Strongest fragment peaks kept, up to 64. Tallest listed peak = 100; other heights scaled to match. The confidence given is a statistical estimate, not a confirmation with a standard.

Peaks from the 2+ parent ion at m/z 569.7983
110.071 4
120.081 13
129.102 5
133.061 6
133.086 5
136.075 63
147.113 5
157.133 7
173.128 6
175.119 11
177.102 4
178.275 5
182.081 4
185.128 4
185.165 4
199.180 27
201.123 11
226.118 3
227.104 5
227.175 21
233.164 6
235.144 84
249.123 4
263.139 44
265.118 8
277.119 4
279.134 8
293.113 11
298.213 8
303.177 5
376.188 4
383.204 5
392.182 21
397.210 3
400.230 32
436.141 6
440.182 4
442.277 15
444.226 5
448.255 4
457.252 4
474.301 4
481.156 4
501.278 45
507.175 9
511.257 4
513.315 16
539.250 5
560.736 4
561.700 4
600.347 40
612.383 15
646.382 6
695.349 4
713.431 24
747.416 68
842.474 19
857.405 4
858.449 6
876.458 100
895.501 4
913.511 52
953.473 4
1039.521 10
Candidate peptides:
* VYEFVTPGAR: 99%
Elemental formula: C53H79N13O15; Calculated monoisotopic mass: 1137.5819 Da; Mass error: +0.2 ppm; Matched intensity: 64%; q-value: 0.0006; Residues the ladder does not order: G8-A9
Marked peaks:
110.071 4 unassigned
120.081 13 imm F
129.102 5 unassigned
133.061 6 unassigned
133.086 5 unassigned
136.075 63 imm Y
147.113 5 unassigned
157.133 7 unassigned
173.128 6 VT-CO internal
175.119 11 y1+
177.102 4 unassigned
178.275 5 unassigned
182.081 4 unassigned
185.128 4 unassigned
185.165 4 unassigned
199.180 27 unassigned
201.123 11 VT internal
226.118 3 PGA internal
227.104 5 unassigned
227.175 21 unassigned
233.164 6 unassigned
235.144 84 a2+
249.123 4 EF-CO internal
263.139 44 b2+
265.118 8 YE-CO internal
277.119 4 EF internal
279.134 8 unassigned
293.113 11 YE internal
298.213 8 unassigned
303.177 5 y3+
376.188 4 EFV internal
383.204 5 y4-NH3+
392.182 21 b3+
397.210 3 unassigned
400.230 32 y4+
436.141 6 unassigned
440.182 4 YEF internal
442.277 15 unassigned
444.226 5 unassigned
448.255 4 unassigned
457.252 4 unassigned
474.301 4 unassigned
481.156 4 unassigned
501.278 45 y5+
507.175 9 unassigned
511.257 4 y9-H2O++
513.315 16 unassigned
539.250 5 b4+
560.736 4 unassigned
561.700 4 unassigned
600.347 40 y6+
612.383 15 unassigned
646.382 6 unassigned
695.349 4 unassigned
713.431 24 unassigned
747.416 68 y7+
842.474 19 unassigned
857.405 4 unassigned
858.449 6 y8-H2O+
876.458 100 y8+
895.501 4 unassigned
913.511 52 unassigned
953.473 4 unassigned
1039.521 10 y9+

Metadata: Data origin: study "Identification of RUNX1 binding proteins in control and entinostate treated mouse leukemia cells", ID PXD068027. The sample originates from Mus musculus. Sample details: strain: CM+ leukemia cells (Cbfb+/56M, Mx1-Cre+), mixed C57BL/6;129S background; material: leukemia cells, nuclear lysate; health: acute myeloid leukemia; treatment: vehicle (DMSO); time: 24 h; extract: anti-RUNX1 immunoprecipitation. Protease for the digest: trypsin. The measurements used Orbitrap Fusion Lumos as the mass spectrometer and HCD for fragmentation.